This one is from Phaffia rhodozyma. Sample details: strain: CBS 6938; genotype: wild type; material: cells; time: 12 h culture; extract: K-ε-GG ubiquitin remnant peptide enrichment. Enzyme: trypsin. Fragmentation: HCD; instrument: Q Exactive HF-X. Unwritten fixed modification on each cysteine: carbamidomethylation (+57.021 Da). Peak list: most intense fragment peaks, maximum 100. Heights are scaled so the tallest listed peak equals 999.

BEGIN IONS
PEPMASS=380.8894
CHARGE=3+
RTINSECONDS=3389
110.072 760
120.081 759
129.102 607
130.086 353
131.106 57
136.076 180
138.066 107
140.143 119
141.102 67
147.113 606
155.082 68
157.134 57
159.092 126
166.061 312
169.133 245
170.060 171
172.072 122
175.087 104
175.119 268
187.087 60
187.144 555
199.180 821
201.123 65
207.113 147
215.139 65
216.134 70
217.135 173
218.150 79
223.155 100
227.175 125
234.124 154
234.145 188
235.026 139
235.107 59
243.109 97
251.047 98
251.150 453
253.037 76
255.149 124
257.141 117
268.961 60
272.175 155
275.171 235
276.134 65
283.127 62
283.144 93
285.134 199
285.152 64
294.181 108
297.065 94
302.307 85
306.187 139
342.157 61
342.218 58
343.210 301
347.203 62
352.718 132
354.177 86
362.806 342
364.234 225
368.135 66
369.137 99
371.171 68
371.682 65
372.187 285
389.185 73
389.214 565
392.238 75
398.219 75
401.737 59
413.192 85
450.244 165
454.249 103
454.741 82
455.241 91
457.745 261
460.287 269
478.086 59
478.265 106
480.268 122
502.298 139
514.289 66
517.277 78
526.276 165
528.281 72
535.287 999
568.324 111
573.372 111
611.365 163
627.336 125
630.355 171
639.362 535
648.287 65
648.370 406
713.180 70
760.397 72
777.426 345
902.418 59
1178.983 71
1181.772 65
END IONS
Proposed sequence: LLHFGAINGAK
Estimated probability: 0.99
Modifications: none; Chemical formula: C53H85N15O13; Monoisotopic mass: 1139.6451 Da; Cleavages seen: 10 of 10; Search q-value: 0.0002; Source protein: Phosphatidylserine decarboxylase proenzyme 1, mitochondrial (PSD1, A0A0F7SP98); Protein's organism: Phaffia rhodozyma; Precursor neutral mass: 1139.646 Da
Explained peaks:
110.072 imm H
120.081 imm F
129.102 y1-H2O
130.086 y1-NH3
147.113 y1
199.180 a2
201.123 y2-NH3
218.150 y2
227.175 b2
243.109 int NGA
275.171 y3
276.134 int FGA
342.157 int HFG
364.234 b3
372.187 y4-NH3
389.214 y4
398.219 int LHF
413.192 int HFGA
455.241 int LHFG
457.745 y9(2+)
502.298 y5
514.289 y10(2+)
568.324 b5
611.365 a6
630.355 y7
639.362 b6
760.397 y8-NH3
777.426 y8